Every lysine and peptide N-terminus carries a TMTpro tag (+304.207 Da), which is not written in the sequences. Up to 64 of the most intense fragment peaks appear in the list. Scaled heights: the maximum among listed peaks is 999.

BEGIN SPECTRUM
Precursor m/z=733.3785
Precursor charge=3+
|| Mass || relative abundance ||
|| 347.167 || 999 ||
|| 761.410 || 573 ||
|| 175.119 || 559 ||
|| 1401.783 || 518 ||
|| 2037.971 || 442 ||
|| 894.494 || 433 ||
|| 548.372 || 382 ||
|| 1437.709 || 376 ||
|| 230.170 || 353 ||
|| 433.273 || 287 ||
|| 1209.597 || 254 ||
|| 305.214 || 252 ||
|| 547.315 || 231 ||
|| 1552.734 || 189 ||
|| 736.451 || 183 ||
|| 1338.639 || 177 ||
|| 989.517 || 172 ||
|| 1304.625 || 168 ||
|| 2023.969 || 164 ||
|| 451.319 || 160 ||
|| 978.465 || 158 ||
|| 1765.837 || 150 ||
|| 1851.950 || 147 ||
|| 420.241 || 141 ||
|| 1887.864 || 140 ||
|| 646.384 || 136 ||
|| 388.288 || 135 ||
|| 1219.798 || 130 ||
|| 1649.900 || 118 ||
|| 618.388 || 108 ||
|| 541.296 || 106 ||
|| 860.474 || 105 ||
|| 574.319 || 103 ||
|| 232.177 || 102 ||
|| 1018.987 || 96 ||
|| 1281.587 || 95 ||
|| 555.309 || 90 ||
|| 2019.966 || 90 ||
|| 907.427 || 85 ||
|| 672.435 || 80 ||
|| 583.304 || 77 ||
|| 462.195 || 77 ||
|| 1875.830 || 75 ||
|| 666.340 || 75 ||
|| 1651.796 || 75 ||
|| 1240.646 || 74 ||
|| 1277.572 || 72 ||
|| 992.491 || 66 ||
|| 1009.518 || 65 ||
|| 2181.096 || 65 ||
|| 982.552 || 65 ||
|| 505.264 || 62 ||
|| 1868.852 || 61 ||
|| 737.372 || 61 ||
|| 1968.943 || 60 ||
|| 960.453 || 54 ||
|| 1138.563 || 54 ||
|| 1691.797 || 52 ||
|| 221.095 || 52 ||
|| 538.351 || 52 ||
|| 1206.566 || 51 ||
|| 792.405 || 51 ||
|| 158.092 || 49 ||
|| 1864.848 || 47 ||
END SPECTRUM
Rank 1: QNVDVEAEDKDGDR
Est. probability: 0.99
Competing matches: none
PTMs: only the fixed ones; Error: +1.3 ppm; Intensity explained: 54%; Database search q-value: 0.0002; From protein: E3 ubiquitin-protein ligase MIB1 (Mib1, Q80SY4); Taxon: Mus musculus; Neutral mass: 2197.114 Da; Residues the ladder does not order: G12-D13
Labelled peaks: y1-NH3+ 158.09, y1+ 175.12, intact tag 305.21, y3+ 347.17, b1+ 433.27, y4+ 462.20, y6++ 505.26, b2+ 547.32, a3+ 618.39, b3+ 646.38, b4+ 761.41, internal-EDKD 792.41, b5+ 860.47, y5+ 894.49, b6+ 989.52, y6-NH3+ 992.49, y6+ 1009.52, y7+ 1138.56, y8+ 1209.60, b9+ 1304.63, y9+ 1338.64, y10+ 1437.71, y11+ 1552.73, y12+ 1651.80, y13+ 1765.84, b11+ 1851.95

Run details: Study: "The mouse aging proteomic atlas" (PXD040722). Source organism: Mus musculus. Conditions of this sample: strain: C57BL/6J; genotype: wild type; mixed in run: ages 6, 15, 24 and 30 months. The digesting enzyme was trypsin. Spectra were acquired on Orbitrap Fusion Lumos.